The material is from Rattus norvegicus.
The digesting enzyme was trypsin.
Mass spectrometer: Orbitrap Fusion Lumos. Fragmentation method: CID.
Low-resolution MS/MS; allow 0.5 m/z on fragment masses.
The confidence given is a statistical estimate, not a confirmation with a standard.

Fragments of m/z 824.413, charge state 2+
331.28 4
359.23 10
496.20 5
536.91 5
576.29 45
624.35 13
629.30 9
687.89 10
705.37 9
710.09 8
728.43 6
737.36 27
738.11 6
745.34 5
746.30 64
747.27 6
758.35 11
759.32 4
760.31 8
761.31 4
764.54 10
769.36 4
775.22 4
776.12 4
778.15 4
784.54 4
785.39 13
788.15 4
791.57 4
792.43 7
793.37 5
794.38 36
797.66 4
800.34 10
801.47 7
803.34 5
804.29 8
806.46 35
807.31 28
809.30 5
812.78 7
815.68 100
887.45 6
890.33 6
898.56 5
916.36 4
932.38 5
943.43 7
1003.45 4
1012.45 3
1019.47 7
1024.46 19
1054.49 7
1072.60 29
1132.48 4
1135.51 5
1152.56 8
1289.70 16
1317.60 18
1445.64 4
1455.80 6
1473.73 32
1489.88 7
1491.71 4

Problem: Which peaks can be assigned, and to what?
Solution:
mz,ion
331.28,y2 +RR
943.43,y8
1072.60,y9 +E
536.91,y9^2
576.29,b4
705.37,b5 +E
804.29,b6 +V
932.38,b7 +Q
1003.45,b8 +A
1317.60,b11 +GQE
1473.73,b12 +R
737.36,b12^2
1054.49,y9-H2O
1455.80,b12-H2O
1289.70,a11
629.30,y11-H2O^2 or y11-NH3^2
815.68,precursor-H2O^2

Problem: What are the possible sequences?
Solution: [TMT6plex]-SGSDEVQAGQERR (99%)

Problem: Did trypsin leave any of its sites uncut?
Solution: Missed cleavage count: 1; located after R12.